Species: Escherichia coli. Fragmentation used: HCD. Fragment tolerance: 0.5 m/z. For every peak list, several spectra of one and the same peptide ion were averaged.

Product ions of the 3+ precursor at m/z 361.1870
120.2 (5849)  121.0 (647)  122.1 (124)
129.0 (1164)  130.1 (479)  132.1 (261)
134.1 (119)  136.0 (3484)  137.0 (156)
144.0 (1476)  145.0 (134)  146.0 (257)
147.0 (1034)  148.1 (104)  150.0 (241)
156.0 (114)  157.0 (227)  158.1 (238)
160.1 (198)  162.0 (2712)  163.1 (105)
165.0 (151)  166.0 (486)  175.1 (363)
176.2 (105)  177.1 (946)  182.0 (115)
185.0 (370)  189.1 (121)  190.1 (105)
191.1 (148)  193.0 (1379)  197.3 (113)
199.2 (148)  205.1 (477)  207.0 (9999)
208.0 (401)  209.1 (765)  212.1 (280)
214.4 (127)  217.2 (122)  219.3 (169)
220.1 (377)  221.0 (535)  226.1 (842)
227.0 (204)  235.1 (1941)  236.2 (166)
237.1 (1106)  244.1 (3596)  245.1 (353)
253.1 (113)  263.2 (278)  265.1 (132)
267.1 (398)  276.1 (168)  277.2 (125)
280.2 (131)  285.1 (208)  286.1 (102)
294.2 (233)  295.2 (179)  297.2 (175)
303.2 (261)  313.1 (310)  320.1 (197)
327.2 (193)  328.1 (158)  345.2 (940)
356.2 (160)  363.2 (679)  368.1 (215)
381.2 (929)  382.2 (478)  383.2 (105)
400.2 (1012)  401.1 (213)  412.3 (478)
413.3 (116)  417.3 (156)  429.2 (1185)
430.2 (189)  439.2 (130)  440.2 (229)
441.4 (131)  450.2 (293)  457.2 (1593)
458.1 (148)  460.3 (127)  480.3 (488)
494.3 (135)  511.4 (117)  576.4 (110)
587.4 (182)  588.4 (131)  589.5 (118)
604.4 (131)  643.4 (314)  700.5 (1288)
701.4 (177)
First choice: SFFGYVHPK
Reliability: 99%
Elemental formula: C54H72N12O12; Theoretical neutral mass: 1080.5393 Da; Cleavages seen: 7 of 8; Protein: Low-affinity putrescine importer PlaP (plaP, P0AA47)
Annotated peaks:
120.2: imm F
129.0: y1-H2O
136.0: imm Y
147.0: y1
207.0: a2
226.1: y2-H2O
235.1: b2
244.1: y2
363.2: y3-H2O
381.2: y3
480.3: y4
643.4: y5
700.5: y6